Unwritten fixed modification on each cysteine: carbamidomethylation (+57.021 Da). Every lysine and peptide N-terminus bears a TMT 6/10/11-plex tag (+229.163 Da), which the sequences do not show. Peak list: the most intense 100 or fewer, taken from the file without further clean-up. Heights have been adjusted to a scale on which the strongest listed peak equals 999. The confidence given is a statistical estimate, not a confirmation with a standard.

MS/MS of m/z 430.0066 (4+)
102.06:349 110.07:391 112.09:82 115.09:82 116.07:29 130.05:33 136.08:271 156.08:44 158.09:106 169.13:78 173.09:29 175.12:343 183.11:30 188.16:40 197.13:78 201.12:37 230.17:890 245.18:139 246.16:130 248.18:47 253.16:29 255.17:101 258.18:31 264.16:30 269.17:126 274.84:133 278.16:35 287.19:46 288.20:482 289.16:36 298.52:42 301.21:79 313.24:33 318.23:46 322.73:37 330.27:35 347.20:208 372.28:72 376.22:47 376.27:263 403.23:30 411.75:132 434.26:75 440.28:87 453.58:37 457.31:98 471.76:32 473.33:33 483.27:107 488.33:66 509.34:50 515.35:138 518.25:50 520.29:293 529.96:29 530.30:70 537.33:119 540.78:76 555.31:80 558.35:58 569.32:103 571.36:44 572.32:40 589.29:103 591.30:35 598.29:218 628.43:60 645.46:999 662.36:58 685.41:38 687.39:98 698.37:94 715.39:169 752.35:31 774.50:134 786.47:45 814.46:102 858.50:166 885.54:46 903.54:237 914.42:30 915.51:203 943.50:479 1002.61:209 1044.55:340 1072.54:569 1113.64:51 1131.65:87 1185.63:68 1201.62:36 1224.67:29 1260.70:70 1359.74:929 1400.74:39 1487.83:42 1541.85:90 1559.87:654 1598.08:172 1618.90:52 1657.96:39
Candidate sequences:
1) AREEVEELRK | high, 99%
Modified residues: only the fixed ones | Elemental formula: C68[13C]8H131N19[15N]2O23 | Monoisotopic mass: 1715.9936 Da | Explained intensity: 46% | Taxon: Nematostella vectensis | Observed mass: 1715.997 Da | Stretches of unproven order: none
Annotated peaks:
645.46  y3
230.17  whole tag
1072.54  b7
943.50  b6
102.06  imm. E
1044.55  a7
376.27  y1
903.54  y5
1002.61  y6
915.51  a6
715.39  b4
515.35  y2-NH3
774.50  y4
569.32  b3-NH3
814.46  b5
457.31  b2
687.39  a4
698.37  b4-NH3
440.28  b2-NH3
1131.65  y7
112.09  imm. R-NH3
301.21  b1
1260.70  y8
1185.63  b8
628.43  y3-NH3
662.36  b9-H2O++
558.35  a3
1113.64  y7-H2O
885.54  y5-H2O
786.47  a5
258.18  y2-NH3++

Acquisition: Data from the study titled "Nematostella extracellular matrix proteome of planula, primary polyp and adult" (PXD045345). Organism(s): Nematostella vectensis. Recorded for this sample: material: decellularized mesoglea (extracellular matrix). Cleaved with trypsin. Acquisition was done on Q Exactive.